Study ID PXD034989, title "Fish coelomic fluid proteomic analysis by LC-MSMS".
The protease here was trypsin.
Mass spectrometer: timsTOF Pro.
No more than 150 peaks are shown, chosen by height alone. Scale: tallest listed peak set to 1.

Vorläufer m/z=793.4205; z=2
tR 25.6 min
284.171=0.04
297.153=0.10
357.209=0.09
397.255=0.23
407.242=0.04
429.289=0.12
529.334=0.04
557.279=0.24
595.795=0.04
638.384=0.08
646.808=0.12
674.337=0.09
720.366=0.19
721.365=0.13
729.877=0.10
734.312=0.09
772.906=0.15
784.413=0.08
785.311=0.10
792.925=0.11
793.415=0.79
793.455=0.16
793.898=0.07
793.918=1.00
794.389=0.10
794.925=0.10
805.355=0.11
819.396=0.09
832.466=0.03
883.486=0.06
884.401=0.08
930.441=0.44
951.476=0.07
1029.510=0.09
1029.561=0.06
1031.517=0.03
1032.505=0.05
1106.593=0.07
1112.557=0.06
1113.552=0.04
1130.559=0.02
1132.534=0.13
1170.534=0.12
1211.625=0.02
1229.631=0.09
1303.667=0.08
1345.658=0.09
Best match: KIDVTVSSAQC[+57.0215]LHK [0.99]
Modifications: carbamidomethylation on C11
Share of listed intensity explained: 58%
Cleavages seen: 8 of 13
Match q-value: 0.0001
Precursor neutral mass: 1584.826 Da
Peak identities:
- 284.171: y2
- 397.255: y3
- 557.279: y4
- 930.441: y8
- 1029.510: y9
- 1130.559: y10
- 1229.631: y11
- 357.209: b3
- 1029.561: b10
- 720.366: b13^2+
- 1112.557: y10-18
- 1211.625: y11-18
- 638.384: b6-18
- 883.486: b9-18
- 784.413: p-18^2+
- 793.415: p^2+
- 793.918: p^2+ iso1
- 1113.552: y10-18 iso1